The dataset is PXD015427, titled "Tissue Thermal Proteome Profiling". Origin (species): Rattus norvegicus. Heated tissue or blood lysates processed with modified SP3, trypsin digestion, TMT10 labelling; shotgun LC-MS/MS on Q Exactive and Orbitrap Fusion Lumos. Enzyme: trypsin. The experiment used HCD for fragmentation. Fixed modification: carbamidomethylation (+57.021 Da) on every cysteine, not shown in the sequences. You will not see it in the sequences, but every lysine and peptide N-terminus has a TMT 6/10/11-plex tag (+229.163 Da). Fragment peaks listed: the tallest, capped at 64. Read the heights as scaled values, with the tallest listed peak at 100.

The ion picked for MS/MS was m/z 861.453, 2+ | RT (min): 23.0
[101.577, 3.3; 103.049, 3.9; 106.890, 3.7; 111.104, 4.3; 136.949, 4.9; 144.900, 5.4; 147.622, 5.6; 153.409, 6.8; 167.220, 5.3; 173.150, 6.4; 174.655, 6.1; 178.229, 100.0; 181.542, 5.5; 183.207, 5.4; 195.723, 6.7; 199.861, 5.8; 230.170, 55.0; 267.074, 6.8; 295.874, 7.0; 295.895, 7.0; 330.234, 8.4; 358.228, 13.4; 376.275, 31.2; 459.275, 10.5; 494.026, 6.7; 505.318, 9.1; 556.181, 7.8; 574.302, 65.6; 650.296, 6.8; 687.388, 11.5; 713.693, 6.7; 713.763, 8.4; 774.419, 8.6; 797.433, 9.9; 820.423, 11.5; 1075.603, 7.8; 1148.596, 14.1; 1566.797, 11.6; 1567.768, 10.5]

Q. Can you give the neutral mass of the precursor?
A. Using (m/z − 1.00728) × 2, the mass is 1720.891 Da.

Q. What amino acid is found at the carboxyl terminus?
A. K (lysine).

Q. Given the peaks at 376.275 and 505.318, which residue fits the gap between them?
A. The step is 129.043; glutamate (E) has residue mass 129.043 and matches it.

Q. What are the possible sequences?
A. QTDISQGEEEK (99%)

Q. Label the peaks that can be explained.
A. 376.275 is y1+ | 505.318 is y2+ | 820.423 is y5+ | 1148.596 is y8+ | 358.228 is b1+ | 459.275 is b2+ | 574.302 is b3+ | 687.388 is b4+ | 774.419 is b5+ | 330.234 is a1+ | 230.170 is tag ion

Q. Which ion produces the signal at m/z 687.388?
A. The ion observed at m/z 687.388 is b4+. It represents the first 4 residues (QTDI), charge 1+.